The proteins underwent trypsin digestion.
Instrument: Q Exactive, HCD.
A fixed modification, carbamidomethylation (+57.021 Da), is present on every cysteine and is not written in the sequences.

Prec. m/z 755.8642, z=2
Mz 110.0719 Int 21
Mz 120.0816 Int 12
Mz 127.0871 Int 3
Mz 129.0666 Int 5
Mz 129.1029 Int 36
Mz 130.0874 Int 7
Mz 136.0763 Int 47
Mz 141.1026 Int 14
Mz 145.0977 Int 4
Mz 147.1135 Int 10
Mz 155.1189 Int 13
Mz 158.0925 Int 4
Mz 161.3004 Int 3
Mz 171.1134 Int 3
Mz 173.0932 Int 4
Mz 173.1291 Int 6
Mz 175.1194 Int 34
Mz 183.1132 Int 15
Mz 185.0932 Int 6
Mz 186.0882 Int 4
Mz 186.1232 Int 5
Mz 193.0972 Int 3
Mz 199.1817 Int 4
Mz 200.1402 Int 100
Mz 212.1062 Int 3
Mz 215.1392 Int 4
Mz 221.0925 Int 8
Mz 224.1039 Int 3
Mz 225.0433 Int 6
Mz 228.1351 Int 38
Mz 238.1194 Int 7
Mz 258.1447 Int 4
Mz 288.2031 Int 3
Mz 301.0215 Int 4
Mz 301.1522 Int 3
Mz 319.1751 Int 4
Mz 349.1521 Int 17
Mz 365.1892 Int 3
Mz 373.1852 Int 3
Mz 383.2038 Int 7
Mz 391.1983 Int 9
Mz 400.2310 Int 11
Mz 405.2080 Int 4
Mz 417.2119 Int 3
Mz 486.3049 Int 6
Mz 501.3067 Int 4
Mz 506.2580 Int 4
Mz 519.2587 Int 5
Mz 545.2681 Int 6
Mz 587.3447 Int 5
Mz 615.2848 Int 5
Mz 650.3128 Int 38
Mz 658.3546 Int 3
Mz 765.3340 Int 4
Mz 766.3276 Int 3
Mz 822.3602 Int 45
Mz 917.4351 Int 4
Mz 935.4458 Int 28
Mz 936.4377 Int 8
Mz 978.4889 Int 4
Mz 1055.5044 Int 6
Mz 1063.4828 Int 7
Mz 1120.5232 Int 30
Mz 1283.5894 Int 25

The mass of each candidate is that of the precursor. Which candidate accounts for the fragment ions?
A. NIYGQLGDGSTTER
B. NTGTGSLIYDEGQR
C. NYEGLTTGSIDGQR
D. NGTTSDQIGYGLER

The peptide is NIYGQLGDGSTTER (A). Matches among the b and y ions: 11 for A, 1 for B, 2 for C and 1 for D.

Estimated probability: 0.99
Labelled peaks: Y immonium (136.0763); y1-NH3+ (158.0925); int LG (171.1134); y1+ (175.1194); int GQ (186.0882); int YG-CO (193.0972); a2+ (200.1402); int YG (221.0925); b2+ (228.1351); int YGQ (349.1521); b3-H2O+ (373.1852); b3+ (391.1983); y3+ (405.2080); y4+ (506.2580); y6+ (650.3128); y7+ (765.3340); y8+ (822.3602); y9-H2O+ (917.4351); y9+ (935.4458); y11+ (1120.5232); y12+ (1283.5894)